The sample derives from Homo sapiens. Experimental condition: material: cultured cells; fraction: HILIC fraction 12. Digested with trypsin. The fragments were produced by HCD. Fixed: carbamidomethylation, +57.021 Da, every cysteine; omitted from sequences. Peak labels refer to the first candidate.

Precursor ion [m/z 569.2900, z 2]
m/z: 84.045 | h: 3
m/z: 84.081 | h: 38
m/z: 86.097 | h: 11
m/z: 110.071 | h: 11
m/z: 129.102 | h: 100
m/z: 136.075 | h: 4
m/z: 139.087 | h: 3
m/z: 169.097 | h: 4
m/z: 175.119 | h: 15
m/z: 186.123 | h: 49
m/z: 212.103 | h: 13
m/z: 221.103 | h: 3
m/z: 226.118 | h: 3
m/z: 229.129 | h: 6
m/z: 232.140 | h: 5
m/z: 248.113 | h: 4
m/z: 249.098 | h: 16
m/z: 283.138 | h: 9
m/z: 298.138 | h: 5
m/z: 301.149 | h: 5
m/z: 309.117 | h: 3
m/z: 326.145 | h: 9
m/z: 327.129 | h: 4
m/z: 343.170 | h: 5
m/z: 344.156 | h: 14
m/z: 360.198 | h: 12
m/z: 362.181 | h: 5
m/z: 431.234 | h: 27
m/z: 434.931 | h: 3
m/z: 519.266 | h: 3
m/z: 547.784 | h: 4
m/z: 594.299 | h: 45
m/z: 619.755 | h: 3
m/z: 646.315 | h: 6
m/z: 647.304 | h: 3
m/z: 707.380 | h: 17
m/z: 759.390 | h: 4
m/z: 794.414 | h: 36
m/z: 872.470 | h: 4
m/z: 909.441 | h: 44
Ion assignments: 175.119 y1+ | 232.140 y2+ | 360.198 y3+ | 431.234 y4+ | 594.299 y5+ | 707.380 y6+ | 794.414 y7+ | 909.441 y8+ | 229.129 b2+ | 344.156 b3+ | 343.170 y3-NH3+ | 212.103 b2-NH3+ | 326.145 b3-H2O+ | 327.129 b3-NH3+ | 84.045 Q-NH3 immonium | 84.081 K-NH3 immonium | 86.097 L/I immonium | 136.075 Y immonium
Assignment: (carb)-GKDSLYAQGR
Match probability: 90%
Calculated monoisotopic mass: 1136.5574 Da; Protein match: Ribosomal protein eL42-like (RPL36AL, Q969Q0); Residues: 29-38; Species: Homo sapiens; Precursor neutral mass: 1136.565 Da; Order not fixed by the main ion series: G1-K2